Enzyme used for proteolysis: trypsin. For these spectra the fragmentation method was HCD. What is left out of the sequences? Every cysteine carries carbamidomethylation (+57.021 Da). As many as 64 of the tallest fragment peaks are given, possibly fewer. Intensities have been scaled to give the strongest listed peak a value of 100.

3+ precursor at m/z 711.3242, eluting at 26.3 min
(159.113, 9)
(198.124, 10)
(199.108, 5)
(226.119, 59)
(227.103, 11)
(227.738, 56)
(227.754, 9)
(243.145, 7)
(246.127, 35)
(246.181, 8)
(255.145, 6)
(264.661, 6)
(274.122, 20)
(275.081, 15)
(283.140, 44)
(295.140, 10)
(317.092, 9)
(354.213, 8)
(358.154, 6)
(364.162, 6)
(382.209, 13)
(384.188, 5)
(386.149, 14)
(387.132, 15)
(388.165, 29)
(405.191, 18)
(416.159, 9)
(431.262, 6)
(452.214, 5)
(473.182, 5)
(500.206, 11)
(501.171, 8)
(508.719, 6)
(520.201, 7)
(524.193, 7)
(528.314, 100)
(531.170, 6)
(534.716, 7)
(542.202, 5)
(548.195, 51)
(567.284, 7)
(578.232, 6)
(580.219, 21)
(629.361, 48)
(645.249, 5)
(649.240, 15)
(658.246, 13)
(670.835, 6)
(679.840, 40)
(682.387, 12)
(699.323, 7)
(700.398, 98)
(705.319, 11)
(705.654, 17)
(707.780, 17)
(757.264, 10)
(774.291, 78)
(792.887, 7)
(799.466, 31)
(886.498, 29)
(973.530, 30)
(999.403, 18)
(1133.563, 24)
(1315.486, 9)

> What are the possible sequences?
CLNCPEPQCSSVATPGQVK (very high, 99%)

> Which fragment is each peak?
y2: 246.181
y4: 431.262
y5: 528.314
y5++: 264.661
y6: 629.361
y7: 700.398
y8: 799.466
y9: 886.498
y10: 973.530
y11: 1133.563
y11++: 567.284
y13++: 679.840
y15++: 792.887
b2: 274.122
b3: 388.165
b4: 548.195
b5: 645.249
b6: 774.291
b8: 999.403
y7-H2O: 682.387
y13-H2O++: 670.835
b4-NH3: 531.170
b6-NH3: 757.264
b11-H2O: 1315.486
a2: 246.127
a4: 520.201
parent-H2O+++: 705.319
parent-NH3+++: 705.654
int. PQ-CO: 198.124
int. TP: 199.108
int. PQ: 226.119
int. PE: 227.103
int. NC: 275.081
int. PGQ: 283.140
int. PGQV: 382.209
int. TPGQ: 384.188
int. PQC: 386.149
int. CPE: 387.132
int. PEPQ: 452.214
int. PQCS: 473.182

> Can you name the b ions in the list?
b2, b3, b4, b5, b6 and b8.

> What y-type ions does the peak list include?
y2, y4, y5, y6, y7, y8, y9, y10, y11, y13 and y15.

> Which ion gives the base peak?
m/z 528.314 is labelled y5, which refers to the last 5 residues (PGQVK), charge 1+.

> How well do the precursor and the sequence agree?
The calculated value is m/z 711.3238, and the resulting error is +0.5 ppm.